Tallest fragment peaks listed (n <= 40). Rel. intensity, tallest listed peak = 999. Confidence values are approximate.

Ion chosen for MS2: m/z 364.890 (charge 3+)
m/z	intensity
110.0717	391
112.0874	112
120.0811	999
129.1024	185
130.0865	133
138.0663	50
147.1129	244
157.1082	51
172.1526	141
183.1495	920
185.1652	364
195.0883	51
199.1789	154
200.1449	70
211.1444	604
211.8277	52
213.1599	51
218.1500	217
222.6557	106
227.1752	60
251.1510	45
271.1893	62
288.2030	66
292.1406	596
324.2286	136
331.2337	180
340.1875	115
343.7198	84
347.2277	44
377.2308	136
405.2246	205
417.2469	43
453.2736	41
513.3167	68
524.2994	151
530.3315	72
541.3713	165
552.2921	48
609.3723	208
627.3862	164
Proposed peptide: PGHIFPLIAK, probability 0.99
Modifications: none
Formula: C54H85N13O11
Intensity explained: 75%
Bonds covered: 6 of 9
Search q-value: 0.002
Species: Bacillus subtilis
Neutral mass: 1091.648 Da
Stretches of unproven order: P1-H3, P6-L7
Peaks accounted for: F immonium 120.0811, internal PL-CO 183.1495, internal PL 211.1444, b3 292.1406, H immonium 110.0717, y1 147.1129, y2 218.1500, b4 405.2246, y1-H2O 129.1024, y3 331.2337, y5 541.3713, internal LI-CO 199.1789, a5 524.2994, a4 377.2308, internal PLI 324.2286, y1-NH3 130.0865, y5++ 271.1893, internal LI 227.1752, internal GH 195.0883, b5 552.2921, internal HI 251.1510

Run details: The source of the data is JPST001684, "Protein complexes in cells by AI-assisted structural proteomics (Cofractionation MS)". Organism: Bacillus subtilis subsp. subtilis str. 168. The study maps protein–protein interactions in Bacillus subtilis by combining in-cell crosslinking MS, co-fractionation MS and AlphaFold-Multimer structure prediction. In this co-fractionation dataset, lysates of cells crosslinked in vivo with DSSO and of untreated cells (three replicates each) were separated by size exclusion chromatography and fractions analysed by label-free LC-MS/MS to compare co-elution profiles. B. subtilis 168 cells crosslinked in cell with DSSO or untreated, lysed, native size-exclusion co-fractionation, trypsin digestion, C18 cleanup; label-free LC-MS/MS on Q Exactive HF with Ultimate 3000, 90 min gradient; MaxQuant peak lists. Sample conditions: strain: 168. The digest was prepared with trypsin.